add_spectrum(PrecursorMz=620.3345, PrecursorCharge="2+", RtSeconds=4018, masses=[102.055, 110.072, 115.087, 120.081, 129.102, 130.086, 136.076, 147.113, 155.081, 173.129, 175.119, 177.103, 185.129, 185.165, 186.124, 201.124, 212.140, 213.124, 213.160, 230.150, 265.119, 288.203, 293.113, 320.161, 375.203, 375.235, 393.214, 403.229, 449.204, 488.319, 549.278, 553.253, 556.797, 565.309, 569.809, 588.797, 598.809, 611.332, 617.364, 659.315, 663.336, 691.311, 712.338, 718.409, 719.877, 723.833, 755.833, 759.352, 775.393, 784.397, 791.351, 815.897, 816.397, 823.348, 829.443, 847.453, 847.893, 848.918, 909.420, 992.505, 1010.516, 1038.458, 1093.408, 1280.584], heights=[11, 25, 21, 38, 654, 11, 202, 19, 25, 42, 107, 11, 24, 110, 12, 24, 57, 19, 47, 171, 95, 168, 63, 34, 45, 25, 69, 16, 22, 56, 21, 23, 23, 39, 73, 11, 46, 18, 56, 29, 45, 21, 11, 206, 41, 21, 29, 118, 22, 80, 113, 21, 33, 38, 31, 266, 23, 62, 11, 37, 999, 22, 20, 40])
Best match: TKYETELSLR
Confidence in the match: 70%
Next best: TKYQ[Deamidated]TELSLR 20%
The evidence is split between these peptides.
Neutral mass: 1238.654 Da
Annotation for the first candidate:
immonium E: 102.055
immonium Y: 136.076
internal LS-CO: 173.129
y1: 175.119
internal LS: 201.124
b2-H2O: 212.140
b2-NH3: 213.124
b2: 230.150
internal YE-CO: 265.119
y2: 288.203
internal YE: 293.113
b3-H2O: 375.203
y3: 375.235
b3: 393.214
y4: 488.319
y9 2+: 569.809
prec-H2O 2+: 611.332
y5: 617.364
y6: 718.409
y7-H2O: 829.443
y7: 847.453
y8-H2O: 992.505
y8: 1010.516

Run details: Sample source (organism): Homo sapiens. Sample details: material: stimulated saliva; extract: LysC and trypsin digest; method: nano-LC C18 reversed phase, Q Exactive HF, top12 DDA HCD. Proteolysis: trypsin. Note that fragmentation was by HCD.